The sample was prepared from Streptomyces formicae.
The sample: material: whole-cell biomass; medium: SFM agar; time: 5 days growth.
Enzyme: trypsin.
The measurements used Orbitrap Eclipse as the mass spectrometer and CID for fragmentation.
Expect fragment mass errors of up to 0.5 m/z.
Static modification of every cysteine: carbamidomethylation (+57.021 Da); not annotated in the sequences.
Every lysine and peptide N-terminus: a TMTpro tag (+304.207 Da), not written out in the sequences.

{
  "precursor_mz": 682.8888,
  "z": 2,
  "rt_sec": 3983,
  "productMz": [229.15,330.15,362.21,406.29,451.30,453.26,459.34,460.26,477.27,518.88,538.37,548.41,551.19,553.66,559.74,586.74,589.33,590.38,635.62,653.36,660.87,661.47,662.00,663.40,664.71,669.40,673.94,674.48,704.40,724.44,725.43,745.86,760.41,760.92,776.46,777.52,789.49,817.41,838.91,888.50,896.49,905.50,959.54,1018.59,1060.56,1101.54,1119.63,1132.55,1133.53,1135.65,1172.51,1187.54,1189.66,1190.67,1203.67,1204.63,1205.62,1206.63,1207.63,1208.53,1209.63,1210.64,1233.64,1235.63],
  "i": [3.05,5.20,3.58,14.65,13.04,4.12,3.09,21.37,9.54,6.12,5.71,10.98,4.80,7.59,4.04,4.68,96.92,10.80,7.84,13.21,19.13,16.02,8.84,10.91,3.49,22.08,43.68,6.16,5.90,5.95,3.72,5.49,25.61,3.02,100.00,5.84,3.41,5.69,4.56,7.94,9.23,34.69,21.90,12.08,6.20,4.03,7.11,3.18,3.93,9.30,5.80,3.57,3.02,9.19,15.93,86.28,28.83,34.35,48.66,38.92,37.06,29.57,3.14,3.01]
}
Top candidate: TAALDELTAR
Confidence: very strong, 99%
Modified residues: only the fixed ones
Molecular formula: C52[13C]7H102N14[15N]2O20
Calculated mass: 1363.7632 Da
Backbone bonds with an ion: 9 of 9
Taxon: Streptomyces formicae
Stretches of unproven order: none
What each peak is: 229.15 y2-NH3, 330.15 y3-NH3, 406.29 b1, 459.34 b2-H2O, 460.26 y4, 477.27 b2, 548.41 b3, 589.33 y5, 590.38 y5 isotope, 661.47 b4, 673.94 parent-H2O^2+, 704.40 y6, 776.46 b5, 777.52 b5 isotope, 817.41 y7, 888.50 y8, 905.50 b6, 959.54 y9, 1018.59 b7, 1101.54 b8-H2O, 1119.63 b8, 1190.67 b9